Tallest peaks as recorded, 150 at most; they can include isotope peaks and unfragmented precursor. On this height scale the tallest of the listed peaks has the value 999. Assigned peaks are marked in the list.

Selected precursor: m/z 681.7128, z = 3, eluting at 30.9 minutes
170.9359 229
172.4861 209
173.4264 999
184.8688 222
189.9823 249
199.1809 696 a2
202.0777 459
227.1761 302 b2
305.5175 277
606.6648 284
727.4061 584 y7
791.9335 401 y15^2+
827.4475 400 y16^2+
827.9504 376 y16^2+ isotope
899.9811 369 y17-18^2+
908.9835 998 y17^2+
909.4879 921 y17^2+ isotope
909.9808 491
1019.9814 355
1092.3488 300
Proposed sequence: IIYAAADNKDKIVEGGPLR
Probability: 0.60
Other candidates: other - 0.40
Neutral mass: 2042.117 Da

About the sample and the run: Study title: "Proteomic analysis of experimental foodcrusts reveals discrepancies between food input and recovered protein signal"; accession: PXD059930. Foodcrust extracted in 6 M GuHCl, reduced/alkylated (TCEP/CAA), SP3 bead clean-up, trypsin digestion, C18 ZipTip desalting; nanoLC C18 on Orbitrap Fusion, positive mode DDA top12, HCD. The proteins had been digested by trypsin. The measurements used Orbitrap Fusion as the mass spectrometer and HCD for fragmentation.